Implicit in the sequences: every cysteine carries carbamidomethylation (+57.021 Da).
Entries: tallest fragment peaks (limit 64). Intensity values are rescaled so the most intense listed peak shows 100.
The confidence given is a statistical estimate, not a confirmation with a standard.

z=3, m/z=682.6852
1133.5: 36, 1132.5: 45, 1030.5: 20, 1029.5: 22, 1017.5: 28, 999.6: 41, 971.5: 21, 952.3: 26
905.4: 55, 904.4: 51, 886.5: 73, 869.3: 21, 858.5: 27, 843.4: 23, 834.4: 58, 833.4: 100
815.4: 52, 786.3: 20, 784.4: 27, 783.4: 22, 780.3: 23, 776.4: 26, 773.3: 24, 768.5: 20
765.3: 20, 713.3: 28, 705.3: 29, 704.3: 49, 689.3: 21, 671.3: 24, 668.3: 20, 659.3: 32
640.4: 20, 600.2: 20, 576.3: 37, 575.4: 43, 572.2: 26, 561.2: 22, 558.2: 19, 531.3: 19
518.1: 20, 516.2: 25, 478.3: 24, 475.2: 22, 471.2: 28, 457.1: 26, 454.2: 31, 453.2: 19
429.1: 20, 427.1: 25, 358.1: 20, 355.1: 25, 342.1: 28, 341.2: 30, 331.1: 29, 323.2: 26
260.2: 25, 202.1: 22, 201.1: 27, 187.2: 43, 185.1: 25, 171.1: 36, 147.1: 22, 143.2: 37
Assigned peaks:
143.2 a(2)+
147.1 y(1)+
171.1 b(2)+
260.2 y(2)+
341.2 y(3)-H2O+
453.2 b(5)-H2O+
454.2 b(5)-NH3+
471.2 b(5)+
572.2 b(11)++
575.4 y(5)+
704.3 y(6)+
705.3 y(6)+ iso1
783.4 b(8)-H2O+
815.4 y(7)-H2O+
833.4 y(7)+
834.4 y(7)+ iso1
904.4 y(8)+
1017.5 y(9)+
1029.5 b(10)+
1132.5 y(10)+
1133.5 y(10)+ iso1
Sequence: GISNVGCIIDLAEETDVIK (confident)
Mass error: -0.6 ppm
Matched intensity: 41%
Bond coverage: 10 of 18
Protein's organism: Trichodesmium erythraeum
Order not fixed by the main ion series: G1-I2, S3-V5, G6-I9, T15-V17

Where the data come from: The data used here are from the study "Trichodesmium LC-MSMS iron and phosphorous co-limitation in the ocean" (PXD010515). Sample from Trichodesmium erythraeum IMS101. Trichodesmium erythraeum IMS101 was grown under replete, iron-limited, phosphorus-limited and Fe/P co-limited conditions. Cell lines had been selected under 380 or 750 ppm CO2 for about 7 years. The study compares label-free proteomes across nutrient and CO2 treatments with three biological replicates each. Recorded for this sample: strain: IMS101. Protein cleavage by trypsin. Measurements were performed with Orbitrap Fusion as the instrument. Fragment m/z values are accurate only to about 0.5.